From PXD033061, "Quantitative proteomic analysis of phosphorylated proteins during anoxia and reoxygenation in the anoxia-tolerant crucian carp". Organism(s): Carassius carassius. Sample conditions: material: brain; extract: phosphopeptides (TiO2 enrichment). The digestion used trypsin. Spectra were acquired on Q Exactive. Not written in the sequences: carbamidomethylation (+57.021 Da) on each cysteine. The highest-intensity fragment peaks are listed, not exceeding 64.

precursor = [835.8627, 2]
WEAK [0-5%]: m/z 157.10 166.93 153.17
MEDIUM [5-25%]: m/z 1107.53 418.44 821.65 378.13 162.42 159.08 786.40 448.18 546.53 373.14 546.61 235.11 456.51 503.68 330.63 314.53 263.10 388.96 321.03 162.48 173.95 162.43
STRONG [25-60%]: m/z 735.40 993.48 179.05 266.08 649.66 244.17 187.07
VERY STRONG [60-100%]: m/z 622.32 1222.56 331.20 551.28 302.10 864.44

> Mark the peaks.
622.32 → y(6)
1222.56 → y(11)
331.20 → y(3)
551.28 → y(5)
302.10 → b(3)
864.44 → y(8)
735.40 → y(7)
993.48 → y(9)
244.17 → y(2)
187.07 → b(2)
1107.53 → y(10)
378.13 → internal DFD
159.08 → a(2)
373.14 → internal NEE
235.11 → internal DF-28
263.10 → internal DF

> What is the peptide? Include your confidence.
DADFDNEEIAGYSPK, 99%

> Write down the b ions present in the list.
b2 and b3.

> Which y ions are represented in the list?
y2, y3, y5, y6, y7, y8, y9, y10 and y11.